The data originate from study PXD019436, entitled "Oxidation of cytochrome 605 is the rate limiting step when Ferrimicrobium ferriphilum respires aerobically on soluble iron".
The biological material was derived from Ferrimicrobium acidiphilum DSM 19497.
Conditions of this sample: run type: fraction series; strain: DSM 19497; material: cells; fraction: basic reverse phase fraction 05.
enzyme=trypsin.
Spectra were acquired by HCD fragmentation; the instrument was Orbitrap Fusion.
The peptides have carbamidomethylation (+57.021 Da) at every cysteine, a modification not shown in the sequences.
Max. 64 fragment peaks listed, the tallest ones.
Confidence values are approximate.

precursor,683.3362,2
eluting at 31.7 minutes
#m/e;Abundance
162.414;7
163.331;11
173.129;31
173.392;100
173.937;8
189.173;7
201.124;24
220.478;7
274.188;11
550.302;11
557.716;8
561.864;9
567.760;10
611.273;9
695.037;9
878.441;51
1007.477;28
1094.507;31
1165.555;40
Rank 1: SIASEGGN[Deamidated]VFEVR
Confidence: 90%
Mods: deamidation on N8 | Calculated mass: 1364.6572 Da | Mass error: +0.5 ppm | Protein's organism: Ferrimicrobium acidiphilum | Residues whose order the peaks leave open: S1-I2, G6-V9, F10-E11, V12-R13
Ion assignments:
173.129 a2
201.124 b2
274.188 y2
550.302 y4
878.441 y8
1007.477 y9
1094.507 y10
1165.555 y11